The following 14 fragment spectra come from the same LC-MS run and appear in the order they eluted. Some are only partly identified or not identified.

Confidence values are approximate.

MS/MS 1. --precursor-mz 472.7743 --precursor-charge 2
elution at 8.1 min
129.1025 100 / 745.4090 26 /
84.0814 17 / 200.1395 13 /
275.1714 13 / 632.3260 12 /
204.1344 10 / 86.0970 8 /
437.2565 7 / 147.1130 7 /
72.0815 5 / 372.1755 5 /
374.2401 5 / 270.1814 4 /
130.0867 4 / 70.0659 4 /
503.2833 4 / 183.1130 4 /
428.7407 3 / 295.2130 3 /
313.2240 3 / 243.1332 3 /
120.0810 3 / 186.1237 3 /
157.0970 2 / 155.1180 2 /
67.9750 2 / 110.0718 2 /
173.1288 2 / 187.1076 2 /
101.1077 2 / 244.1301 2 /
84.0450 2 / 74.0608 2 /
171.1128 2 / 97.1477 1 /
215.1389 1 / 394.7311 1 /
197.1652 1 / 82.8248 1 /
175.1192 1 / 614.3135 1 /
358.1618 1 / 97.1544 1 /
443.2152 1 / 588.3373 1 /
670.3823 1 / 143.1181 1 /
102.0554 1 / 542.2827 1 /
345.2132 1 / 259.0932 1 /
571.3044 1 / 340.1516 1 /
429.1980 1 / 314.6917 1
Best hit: no reliable match

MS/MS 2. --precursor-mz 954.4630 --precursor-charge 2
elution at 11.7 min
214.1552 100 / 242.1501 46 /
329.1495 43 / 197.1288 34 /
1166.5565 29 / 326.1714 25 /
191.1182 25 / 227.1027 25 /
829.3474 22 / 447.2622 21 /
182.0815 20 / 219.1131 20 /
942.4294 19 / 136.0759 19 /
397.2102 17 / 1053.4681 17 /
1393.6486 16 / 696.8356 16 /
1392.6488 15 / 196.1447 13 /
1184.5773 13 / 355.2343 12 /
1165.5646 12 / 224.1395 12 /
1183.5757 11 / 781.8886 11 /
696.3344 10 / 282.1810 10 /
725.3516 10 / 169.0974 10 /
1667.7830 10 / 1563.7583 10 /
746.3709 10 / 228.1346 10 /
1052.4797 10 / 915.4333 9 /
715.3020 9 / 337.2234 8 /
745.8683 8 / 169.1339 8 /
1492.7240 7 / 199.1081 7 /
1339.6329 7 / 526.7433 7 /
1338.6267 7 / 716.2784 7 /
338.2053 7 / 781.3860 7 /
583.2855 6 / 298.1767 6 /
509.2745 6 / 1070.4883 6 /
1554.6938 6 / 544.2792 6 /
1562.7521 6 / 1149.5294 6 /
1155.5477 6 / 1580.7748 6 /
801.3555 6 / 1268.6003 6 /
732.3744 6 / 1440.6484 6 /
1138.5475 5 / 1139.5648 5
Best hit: QILNGEYDHLPEVAFY
Posterior probability: 0.90
Mods: none; Elemental formula: C89H126N20O27; Backbone bonds with an ion: 6 of 15; Specificity: one end was not made by the enzyme
Assigned peaks: 136.0759 Imm-Y | 182.0815 y_1 | 191.1182 int(AF-CO) | 199.1081 int(PE-CO) | 214.1552 a_2 | 219.1131 int(AF) | 224.1395 b_2-H2O | 227.1027 int(PE) | 228.1346 int(LN) | 242.1501 b_2 | 326.1714 int(PEV) | 329.1495 y_2 | 337.2234 b_3-H2O | 338.2053 b_3-NH3 | 355.2343 b_3 | 397.2102 int(PEVA) | 509.2745 b_5-NH3 | 526.7433 b_9-H2O++ | 544.2792 int(PEVAF) | 583.2855 b_10-H2O++ | 696.3344 b_12-H2O++ | 696.8356 b_12-H2O++ isotope | 725.3516 y_6 | 745.8683 b_13-H2O++ | 746.3709 b_13-H2O++ isotope | 781.3860 b_14-H2O++ | 781.8886 b_14-H2O++ isotope | 1052.4797 b_9-H2O | 1053.4681 b_9-NH3 | 1070.4883 b_9 | 1165.5646 b_10-H2O | 1166.5565 b_10-NH3 | 1183.5757 b_10 | 1184.5773 b_10 isotope | 1392.6488 b_12-NH3 | 1393.6486 b_12-NH3 isotope | 1562.7521 b_14-NH3 | 1563.7583 b_14-NH3 isotope

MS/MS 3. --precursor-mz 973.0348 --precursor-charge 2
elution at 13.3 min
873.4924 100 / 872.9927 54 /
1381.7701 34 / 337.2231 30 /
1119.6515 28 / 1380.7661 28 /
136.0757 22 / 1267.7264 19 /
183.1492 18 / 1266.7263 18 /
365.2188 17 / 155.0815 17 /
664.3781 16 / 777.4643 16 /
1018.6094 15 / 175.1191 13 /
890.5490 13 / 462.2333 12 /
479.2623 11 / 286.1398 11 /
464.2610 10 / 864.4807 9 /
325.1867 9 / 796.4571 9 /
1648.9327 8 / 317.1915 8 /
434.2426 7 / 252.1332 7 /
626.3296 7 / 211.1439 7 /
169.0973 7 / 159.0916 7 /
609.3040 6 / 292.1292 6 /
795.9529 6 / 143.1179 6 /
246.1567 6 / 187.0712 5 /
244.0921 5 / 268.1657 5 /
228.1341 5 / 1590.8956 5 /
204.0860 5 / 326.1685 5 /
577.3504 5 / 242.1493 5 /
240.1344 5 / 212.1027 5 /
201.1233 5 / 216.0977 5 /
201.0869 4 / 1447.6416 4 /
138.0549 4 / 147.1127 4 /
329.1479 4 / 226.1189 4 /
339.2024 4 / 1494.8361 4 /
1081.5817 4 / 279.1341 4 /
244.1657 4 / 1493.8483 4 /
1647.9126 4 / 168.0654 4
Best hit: EAPGPINFTQLLSLFAAR
Posterior probability: 0.99
Mods: none; Elemental formula: C90H141N23O25; Backbone bonds with an ion: 16 of 17; Specificity: one end was not made by the enzyme
Assigned peaks: 175.1191 y_1 | 201.0869 b_2 | 226.1189 int(APG) | 246.1567 y_2 | 252.1332 int(PGP) | 268.1657 int(GPI) | 317.1915 y_3 | 325.1867 int(PIN) | 365.2188 int(PGPI) | 464.2610 y_4 | 479.2623 int(PGPIN) | 577.3504 y_5 | 626.3296 int(PGPINF) | 664.3781 y_6 | 777.4643 y_7 | 795.9529 y_14++ | 796.4571 y_14++ isotope | 864.4807 y_16-NH3++ | 872.9927 y_16++ | 873.4924 y_16++ isotope | 890.5490 y_8 | 1018.6094 y_9 | 1119.6515 y_10 | 1266.7263 y_11 | 1267.7264 y_11 isotope | 1380.7661 y_12 | 1381.7701 y_12 isotope | 1493.8483 y_13 | 1590.8956 y_14 | 1647.9126 y_15

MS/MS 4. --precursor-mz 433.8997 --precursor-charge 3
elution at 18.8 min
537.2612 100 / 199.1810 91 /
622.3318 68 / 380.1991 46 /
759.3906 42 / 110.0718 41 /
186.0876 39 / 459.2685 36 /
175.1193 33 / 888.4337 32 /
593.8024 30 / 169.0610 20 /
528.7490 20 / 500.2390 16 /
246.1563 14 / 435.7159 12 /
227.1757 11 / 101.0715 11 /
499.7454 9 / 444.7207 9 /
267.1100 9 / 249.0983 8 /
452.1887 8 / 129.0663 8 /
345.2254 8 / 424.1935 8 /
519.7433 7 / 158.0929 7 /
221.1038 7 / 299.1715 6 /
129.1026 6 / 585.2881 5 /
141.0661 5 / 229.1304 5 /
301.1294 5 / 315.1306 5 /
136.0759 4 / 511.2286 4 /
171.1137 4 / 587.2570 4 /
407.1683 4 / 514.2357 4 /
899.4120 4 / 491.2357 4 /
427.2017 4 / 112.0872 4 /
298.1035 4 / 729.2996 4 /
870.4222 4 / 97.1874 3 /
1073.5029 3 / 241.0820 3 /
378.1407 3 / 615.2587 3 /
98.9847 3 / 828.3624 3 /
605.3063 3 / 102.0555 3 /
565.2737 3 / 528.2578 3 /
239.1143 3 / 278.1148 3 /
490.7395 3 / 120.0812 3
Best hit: IIGQEHYNVAR
Posterior probability: 0.99
Mods: none; Elemental formula: C57H90N18O17; Backbone bonds with an ion: 9 of 10; Specificity: one end was not made by the enzyme
Assigned peaks: 101.0715 Imm-Q | 102.0555 Imm-E | 110.0718 Imm-H | 112.0872 Imm-R-NH3 | 136.0759 Imm-Y | 158.0929 y_1-NH3 | 171.1137 int(IG) | 175.1193 y_1 | 186.0876 int(GQ) | 199.1810 a_2 | 227.1757 b_2 | 229.1304 y_2-NH3 | 239.1143 int(EH-CO) | 246.1563 y_2 | 249.0983 int(EH-H2O) | 267.1100 int(EH) | 278.1148 int(YN) | 299.1715 int(IGQ) | 301.1294 int(HY) | 315.1306 int(GQE) | 345.2254 y_3 | 380.1991 y_6++ | 435.7159 y_7-H2O++ | 444.7207 y_7++ | 452.1887 int(GQEH) | 459.2685 y_4 | 499.7454 y_8-H2O++ | 500.2390 y_8-NH3++ | 528.2578 y_9-H2O++ | 528.7490 y_9-NH3++ | 537.2612 y_9++ | 585.2881 y_10-NH3++ | 593.8024 y_10++ | 605.3063 y_5-NH3 | 622.3318 y_5 | 759.3906 y_6 | 870.4222 y_7-H2O | 888.4337 y_7

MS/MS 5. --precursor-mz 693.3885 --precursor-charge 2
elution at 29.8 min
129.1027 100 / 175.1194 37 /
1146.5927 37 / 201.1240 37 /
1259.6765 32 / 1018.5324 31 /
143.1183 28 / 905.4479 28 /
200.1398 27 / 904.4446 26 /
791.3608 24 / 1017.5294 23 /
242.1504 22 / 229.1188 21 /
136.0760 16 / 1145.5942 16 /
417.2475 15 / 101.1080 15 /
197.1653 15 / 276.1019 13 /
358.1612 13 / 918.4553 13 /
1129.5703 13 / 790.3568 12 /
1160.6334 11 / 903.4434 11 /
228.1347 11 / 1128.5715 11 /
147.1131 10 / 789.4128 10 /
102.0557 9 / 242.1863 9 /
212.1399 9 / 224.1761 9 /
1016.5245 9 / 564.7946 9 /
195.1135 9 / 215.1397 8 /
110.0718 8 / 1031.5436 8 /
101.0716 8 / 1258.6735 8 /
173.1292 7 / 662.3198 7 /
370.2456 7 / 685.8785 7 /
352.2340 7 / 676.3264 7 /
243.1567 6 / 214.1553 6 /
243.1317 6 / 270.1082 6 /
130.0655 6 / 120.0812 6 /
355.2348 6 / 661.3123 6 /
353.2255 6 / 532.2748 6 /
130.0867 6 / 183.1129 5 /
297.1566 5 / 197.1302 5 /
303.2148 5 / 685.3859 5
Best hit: K[+14.0157]VQLIEEDLER
Posterior probability: 0.35
Other contenders: none of these 0.65
Assigned peaks: 101.0716 Imm-Q | 102.0557 Imm-E | 175.1194 y_1 | 224.1761 b_2-H2O | 242.1863 b_2 | 352.2340 b_3-H2O | 370.2456 b_3 | 417.2475 y_3 | 532.2748 y_4 | 661.3123 y_5 | 790.3568 y_6 | 903.4434 y_7 | 1016.5245 y_8

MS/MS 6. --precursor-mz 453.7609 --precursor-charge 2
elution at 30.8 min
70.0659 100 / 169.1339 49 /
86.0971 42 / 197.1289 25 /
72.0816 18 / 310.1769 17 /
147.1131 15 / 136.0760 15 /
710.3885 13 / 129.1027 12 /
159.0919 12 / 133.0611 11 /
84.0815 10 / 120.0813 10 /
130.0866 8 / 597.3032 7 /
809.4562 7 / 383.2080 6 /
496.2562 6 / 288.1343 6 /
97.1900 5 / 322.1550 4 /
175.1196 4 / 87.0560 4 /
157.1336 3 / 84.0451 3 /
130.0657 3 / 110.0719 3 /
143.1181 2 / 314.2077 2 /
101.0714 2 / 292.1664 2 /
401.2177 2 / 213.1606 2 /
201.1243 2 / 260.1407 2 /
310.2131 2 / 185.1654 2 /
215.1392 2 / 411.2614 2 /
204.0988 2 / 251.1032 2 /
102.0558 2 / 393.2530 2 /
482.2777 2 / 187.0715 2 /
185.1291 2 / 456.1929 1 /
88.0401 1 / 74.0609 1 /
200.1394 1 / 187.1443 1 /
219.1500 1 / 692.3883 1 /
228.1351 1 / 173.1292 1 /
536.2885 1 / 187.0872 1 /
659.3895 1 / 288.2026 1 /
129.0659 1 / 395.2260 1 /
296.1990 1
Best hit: PVITWYK
Posterior probability: 0.99
Mods: none; Elemental formula: C46H67N9O10; Backbone bonds with an ion: 6 of 6
Assigned peaks: 70.0659 Imm-P | 72.0816 Imm-V | 74.0609 Imm-T | 84.0815 Imm-K-NH3 | 86.0971 Imm-L/I | 129.1027 y_1-H2O | 130.0866 y_1-NH3 | 136.0760 Imm-Y | 147.1131 y_1 | 159.0919 Imm-W | 169.1339 a_2 | 185.1654 int(VI-CO) | 187.1443 int(IT-CO) | 197.1289 b_2 | 213.1606 int(VI) | 215.1392 int(IT) | 260.1407 int(TW-CO) | 288.1343 int(TW) | 292.1664 y_2-H2O | 296.1990 int(VIT-H2O) | 310.1769 y_2 | 310.2131 b_3 | 314.2077 int(VIT) | 383.2080 int(ITW-H2O) | 393.2530 b_4-H2O | 401.2177 int(ITW) | 411.2614 b_4 | 496.2562 y_3 | 597.3032 y_4 | 710.3885 y_5 | 809.4562 y_6

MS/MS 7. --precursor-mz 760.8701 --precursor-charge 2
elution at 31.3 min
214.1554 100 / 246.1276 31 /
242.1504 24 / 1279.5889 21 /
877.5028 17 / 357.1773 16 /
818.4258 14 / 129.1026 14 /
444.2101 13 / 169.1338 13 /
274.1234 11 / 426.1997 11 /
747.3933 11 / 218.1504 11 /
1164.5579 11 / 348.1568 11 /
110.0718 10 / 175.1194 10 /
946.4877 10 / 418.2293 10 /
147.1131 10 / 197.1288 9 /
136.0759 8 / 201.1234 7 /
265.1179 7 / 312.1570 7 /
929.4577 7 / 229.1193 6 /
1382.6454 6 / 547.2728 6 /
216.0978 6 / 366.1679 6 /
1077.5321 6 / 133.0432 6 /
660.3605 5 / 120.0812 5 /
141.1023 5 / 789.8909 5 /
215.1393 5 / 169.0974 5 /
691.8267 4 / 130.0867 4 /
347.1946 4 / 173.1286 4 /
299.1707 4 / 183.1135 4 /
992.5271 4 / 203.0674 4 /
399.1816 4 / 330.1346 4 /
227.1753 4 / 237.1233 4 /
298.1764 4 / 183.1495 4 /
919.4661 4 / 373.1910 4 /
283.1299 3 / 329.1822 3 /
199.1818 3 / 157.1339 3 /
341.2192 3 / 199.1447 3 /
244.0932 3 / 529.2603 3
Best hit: [+57.0215]-ALDSMQASLEAEAK
Posterior probability: 0.70
Other contenders: none of these 0.30
Assigned peaks: 129.1026 y_1-H2O | 130.0867 y_1-NH3 | 147.1131 y_1 | 201.1234 y_2-NH3 | 203.0674 int(DS) | 214.1554 a_2 | 218.1504 y_2 | 229.1193 int(LD) | 242.1504 b_2 | 329.1822 a_3 | 347.1946 y_3 | 357.1773 b_3 | 418.2293 y_4 | 426.1997 b_4-H2O | 444.2101 b_4 | 529.2603 y_5-H2O | 547.2728 y_5 | 660.3605 y_6 | 747.3933 y_7 | 818.4258 y_8 | 929.4577 y_9-NH3 | 946.4877 y_9 | 1077.5321 y_10 | 1164.5579 y_11 | 1279.5889 y_12

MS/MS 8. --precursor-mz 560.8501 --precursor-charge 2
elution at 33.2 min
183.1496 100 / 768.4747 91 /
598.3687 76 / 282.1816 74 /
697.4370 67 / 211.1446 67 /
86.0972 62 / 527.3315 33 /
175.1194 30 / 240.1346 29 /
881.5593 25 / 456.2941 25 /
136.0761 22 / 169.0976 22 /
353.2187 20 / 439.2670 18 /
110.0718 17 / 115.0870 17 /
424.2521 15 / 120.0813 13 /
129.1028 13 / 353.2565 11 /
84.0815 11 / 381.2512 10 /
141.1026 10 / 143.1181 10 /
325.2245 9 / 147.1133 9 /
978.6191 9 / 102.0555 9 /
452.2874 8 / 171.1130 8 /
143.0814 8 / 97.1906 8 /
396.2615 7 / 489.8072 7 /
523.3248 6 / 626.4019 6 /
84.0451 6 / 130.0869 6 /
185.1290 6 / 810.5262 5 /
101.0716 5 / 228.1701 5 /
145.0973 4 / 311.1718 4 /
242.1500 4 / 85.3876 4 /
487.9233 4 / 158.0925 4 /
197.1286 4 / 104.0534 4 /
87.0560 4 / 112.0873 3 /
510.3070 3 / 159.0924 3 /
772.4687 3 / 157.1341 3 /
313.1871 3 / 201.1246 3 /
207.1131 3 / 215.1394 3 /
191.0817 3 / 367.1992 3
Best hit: AAPAIAAAPVLR
Posterior probability: 0.99
Mods: none; Elemental formula: C51H89N15O13; Backbone bonds with an ion: 6 of 11
Assigned peaks: 86.0972 Imm-L/I | 112.0873 Imm-R-NH3 | 115.0870 a_2 | 143.0814 b_2 | 158.0925 y_1-NH3 | 175.1194 y_1 | 240.1346 b_3 | 282.1816 int(PAI) | 311.1718 b_4 | 353.2187 int(APAI) | 381.2512 int(APVL) | 396.2615 a_5 | 424.2521 b_5 | 489.8072 y_10++ | 626.4019 y_6 | 697.4370 y_7 | 810.5262 y_8 | 881.5593 y_9 | 978.6191 y_10

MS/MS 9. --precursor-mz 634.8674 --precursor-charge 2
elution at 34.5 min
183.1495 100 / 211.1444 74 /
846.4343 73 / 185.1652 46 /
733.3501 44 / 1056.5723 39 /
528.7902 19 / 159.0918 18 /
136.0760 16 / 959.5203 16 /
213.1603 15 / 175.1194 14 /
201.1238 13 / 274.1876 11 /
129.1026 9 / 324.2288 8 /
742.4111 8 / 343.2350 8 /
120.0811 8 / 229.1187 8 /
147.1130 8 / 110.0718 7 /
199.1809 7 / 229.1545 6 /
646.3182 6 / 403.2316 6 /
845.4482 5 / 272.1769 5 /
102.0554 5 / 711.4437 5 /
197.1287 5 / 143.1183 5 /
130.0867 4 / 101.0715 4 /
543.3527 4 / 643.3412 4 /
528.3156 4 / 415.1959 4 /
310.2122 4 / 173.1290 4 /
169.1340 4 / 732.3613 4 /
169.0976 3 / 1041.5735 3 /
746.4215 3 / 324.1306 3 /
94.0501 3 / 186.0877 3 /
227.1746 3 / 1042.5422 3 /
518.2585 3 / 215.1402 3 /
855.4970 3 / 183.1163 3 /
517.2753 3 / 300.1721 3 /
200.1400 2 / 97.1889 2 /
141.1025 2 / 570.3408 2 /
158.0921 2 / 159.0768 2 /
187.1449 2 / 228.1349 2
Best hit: VIPIISQN[+0.9840]EVR
Posterior probability: 0.80
Other contenders: VIPIISQ[+0.9840]NEVR 0.15
Positional isomers that this scan does not fully resolve.
Assigned peaks (best match): 101.0715 Imm-Q | 102.0554 Imm-E | 158.0921 y_1-NH3 | 173.1290 int(IS-CO) | 175.1194 y_1 | 183.1495 int(IP-CO) | 185.1652 a_2 | 199.1809 int(II-CO) | 201.1238 int(IS) | 211.1444 int(IP) | 213.1603 b_2 | 227.1746 int(II) | 229.1187 int(EV) | 274.1876 y_2 | 310.2122 b_3 | 324.2288 int(IPI) | 403.2316 y_3 | 518.2585 y_4 | 528.7902 y_9++ | 646.3182 y_5 | 733.3501 y_6 | 846.4343 y_7 | 959.5203 y_8 | 1056.5723 y_9

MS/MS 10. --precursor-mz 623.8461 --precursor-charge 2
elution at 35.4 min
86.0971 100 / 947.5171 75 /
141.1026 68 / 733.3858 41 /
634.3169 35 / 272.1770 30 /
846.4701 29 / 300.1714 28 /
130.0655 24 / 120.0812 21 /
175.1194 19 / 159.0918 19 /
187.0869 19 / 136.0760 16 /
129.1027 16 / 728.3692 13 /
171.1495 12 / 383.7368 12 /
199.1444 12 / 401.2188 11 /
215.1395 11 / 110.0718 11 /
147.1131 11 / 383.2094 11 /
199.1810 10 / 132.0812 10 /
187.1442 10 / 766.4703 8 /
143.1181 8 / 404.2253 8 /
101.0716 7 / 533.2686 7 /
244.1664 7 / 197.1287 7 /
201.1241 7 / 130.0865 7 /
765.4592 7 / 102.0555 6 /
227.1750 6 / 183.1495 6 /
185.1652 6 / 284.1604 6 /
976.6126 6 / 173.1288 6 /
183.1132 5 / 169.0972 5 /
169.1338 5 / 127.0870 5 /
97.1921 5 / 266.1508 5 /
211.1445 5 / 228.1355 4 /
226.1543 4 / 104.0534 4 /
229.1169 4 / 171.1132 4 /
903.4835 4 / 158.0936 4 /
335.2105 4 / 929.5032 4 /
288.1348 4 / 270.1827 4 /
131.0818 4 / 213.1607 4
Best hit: LWTLVSE[+14.0157]QTR
Posterior probability: 0.55
Other contenders: none of these 0.45
Assigned peaks: 86.0971 Imm-L/I | 101.0716 Imm-Q | 158.0936 y_1-NH3 | 159.0918 Imm-W | 175.1194 y_1 | 185.1652 int(LV-CO) | 187.1442 int(TL-CO) | 197.1287 int(TL-H2O) | 213.1607 int(LV) | 215.1395 int(TL) | 272.1770 a_2 | 288.1348 int(WT) | 300.1714 b_2 | 383.2094 b_3-H2O | 401.2188 b_3 | 404.2253 y_3 | 634.3169 y_5 | 733.3858 y_6 | 846.4701 y_7 | 929.5032 y_8-H2O | 947.5171 y_8

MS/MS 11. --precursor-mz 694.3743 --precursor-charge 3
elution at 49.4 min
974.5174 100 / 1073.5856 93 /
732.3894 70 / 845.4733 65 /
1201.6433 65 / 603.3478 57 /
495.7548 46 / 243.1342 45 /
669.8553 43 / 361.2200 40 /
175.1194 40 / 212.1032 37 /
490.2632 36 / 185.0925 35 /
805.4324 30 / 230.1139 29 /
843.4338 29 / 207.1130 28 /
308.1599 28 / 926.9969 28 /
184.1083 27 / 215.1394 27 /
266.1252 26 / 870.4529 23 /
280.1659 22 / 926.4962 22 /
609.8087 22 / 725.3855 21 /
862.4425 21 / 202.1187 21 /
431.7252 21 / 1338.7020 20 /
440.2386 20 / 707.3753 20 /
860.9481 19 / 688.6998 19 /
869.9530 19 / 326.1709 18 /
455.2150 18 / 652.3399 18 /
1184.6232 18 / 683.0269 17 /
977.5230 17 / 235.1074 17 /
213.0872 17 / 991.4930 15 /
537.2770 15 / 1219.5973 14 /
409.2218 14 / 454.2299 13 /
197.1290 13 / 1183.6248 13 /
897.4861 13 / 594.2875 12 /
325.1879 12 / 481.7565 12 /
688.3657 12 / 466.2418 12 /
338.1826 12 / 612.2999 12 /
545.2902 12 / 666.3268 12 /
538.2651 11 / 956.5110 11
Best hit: EVIDTYQKLNVQYEPLK picked at isotope +1
Posterior probability: 0.30
Other contenders: DLLDVSKVNLSVHEDKNR 0.10; none of these 0.60
Another sequence also explains some of the peaks.
Assigned peaks (best match): 325.1879 y_5++ | 537.2770 b_9-NH3++ | 652.3399 b_11++ | 688.3657 parent-NH3+++ | 688.6998 parent-NH3+++ isotope | 707.3753 b_12-H2O++ | 860.9481 y_14-H2O++ | 862.4425 b_14++ | 869.9530 y_14++ | 870.4529 y_14++ isotope | 926.4962 y_15++ | 926.9969 y_15++ isotope

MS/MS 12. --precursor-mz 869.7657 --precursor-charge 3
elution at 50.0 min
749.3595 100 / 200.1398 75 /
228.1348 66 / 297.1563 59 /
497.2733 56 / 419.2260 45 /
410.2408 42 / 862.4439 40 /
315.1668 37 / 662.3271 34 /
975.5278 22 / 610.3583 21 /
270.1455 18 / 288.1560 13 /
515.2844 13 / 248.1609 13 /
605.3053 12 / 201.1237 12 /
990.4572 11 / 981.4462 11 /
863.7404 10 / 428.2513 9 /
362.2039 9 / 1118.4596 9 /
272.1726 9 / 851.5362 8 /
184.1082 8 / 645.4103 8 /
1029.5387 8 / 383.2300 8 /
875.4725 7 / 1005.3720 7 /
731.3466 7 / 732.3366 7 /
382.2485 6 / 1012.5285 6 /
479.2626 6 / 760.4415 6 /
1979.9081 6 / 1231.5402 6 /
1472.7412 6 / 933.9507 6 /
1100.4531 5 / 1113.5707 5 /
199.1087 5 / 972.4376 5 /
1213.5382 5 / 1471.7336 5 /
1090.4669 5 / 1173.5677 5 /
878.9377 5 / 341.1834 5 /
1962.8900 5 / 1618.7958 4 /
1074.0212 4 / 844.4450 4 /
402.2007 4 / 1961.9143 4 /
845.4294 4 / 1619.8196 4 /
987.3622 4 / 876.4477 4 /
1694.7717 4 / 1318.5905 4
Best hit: QMSLFDQHFGMGLTHDDLLFPR picked at isotope +2
Posterior probability: 0.75
Other contenders: none of these 0.25
Assigned peaks: 272.1726 y_2 | 605.3053 y_10-NH3++ | 645.4103 y_5 | 760.4415 y_6 | 875.4725 y_7 | 933.9507 y_16-NH3++ | 1012.5285 y_8 | 1113.5707 y_9 | 1173.5677 y_20++ | 1471.7336 y_13 | 1472.7412 y_13 isotope | 1618.7958 y_14

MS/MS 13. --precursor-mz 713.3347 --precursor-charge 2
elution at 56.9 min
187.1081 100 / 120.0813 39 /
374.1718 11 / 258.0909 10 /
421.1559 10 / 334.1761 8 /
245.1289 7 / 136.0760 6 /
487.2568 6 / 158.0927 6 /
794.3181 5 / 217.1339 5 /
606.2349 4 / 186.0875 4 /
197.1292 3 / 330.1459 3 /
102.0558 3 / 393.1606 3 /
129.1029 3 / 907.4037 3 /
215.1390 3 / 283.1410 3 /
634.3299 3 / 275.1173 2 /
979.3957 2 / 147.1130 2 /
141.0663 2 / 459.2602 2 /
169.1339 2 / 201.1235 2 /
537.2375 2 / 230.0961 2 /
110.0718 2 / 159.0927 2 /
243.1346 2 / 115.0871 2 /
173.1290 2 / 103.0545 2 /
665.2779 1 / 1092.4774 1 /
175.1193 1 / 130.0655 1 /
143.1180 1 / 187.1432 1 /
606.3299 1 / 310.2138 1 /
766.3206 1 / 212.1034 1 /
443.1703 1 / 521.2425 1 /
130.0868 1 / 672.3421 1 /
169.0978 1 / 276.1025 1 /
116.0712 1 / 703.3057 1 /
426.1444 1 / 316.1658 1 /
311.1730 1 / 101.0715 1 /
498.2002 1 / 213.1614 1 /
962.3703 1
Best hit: NAPC[+57.0215]YPFEIFPA
Posterior probability: 0.99
Mods: carbamidomethylation on C4; Elemental formula: C68H92N14O18S; Backbone bonds with an ion: 7 of 11; Specificity: one end was not made by the enzyme
Assigned peaks: 102.0558 Imm-E | 120.0813 Imm-F | 136.0760 Imm-Y | 158.0927 a_2 | 169.0978 y_2-H2O | 186.0875 b_2 | 187.1081 y_2 | 215.1390 int(EI-CO) | 217.1339 int(PF-CO) | 230.0961 int(PC[+57.0215]-CO) | 243.1346 int(EI) | 245.1289 int(PF) | 258.0909 int(PC[+57.0215]) | 283.1410 b_3 | 316.1658 y_3-H2O | 334.1761 y_3 | 374.1718 int(PFE) | 421.1559 int(PC[+57.0215]Y) | 426.1444 b_4-NH3 | 443.1703 b_4 | 487.2568 int(PFEI) | 537.2375 int(YPFE) | 606.2349 b_5 | 665.2779 int(PC[+57.0215]YPF) | 794.3181 int(PC[+57.0215]YPFE) | 962.3703 b_8-NH3 | 979.3957 b_8 | 1092.4774 b_9

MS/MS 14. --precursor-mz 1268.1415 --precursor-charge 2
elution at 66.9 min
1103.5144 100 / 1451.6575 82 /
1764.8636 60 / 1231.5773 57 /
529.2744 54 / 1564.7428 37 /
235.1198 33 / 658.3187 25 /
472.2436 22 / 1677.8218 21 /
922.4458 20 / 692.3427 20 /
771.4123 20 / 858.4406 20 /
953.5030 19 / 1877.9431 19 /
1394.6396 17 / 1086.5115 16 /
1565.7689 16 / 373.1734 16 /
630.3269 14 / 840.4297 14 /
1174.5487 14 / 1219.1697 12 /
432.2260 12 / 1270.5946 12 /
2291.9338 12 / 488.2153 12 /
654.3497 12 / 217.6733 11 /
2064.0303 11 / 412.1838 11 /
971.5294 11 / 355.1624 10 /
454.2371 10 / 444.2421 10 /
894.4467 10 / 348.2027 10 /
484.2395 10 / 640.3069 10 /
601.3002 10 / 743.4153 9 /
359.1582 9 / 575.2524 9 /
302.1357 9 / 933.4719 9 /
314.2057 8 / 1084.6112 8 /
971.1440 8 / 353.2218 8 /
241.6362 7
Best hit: GISDVWISLLGYGAPGQEYPHLY
Posterior probability: 0.50
Other contenders: GISDVWISLIGYGAPGQEYPHLY 0.50
I/L variants: identical fragment masses.
Assigned peaks (best match): 235.1198 int(PH) | 302.1357 int(SDV) | 314.2057 int(ISL) | 348.2027 int(PHL) | 355.1624 b_4-H2O | 373.1734 b_4 | 412.1838 int(PGQE) | 432.2260 y_3 | 454.2371 b_5-H2O | 472.2436 b_5 | 488.2153 int(SDVW) | 529.2744 y_4 | 630.3269 a_6 | 640.3069 b_6-H2O | 658.3187 b_6 | 692.3427 y_5 | 743.4153 a_7 | 771.4123 b_7 | 840.4297 b_8-H2O | 858.4406 b_8 | 953.5030 b_9-H2O | 971.5294 b_9 | 1084.6112 b_10 | 1103.5144 y_9 | 1174.5487 y_10 | 1231.5773 y_11 | 1394.6396 y_12 | 1451.6575 y_13 | 1564.7428 y_14 | 1677.8218 y_15 | 1764.8636 y_16 | 1877.9431 y_17 | 2064.0303 y_18

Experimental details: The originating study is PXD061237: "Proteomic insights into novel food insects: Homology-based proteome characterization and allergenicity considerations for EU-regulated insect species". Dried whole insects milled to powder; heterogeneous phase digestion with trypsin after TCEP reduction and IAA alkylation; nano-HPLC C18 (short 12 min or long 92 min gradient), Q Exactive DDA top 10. Proteolysis was carried out with trypsin. These spectra were measured on Q Exactive HF.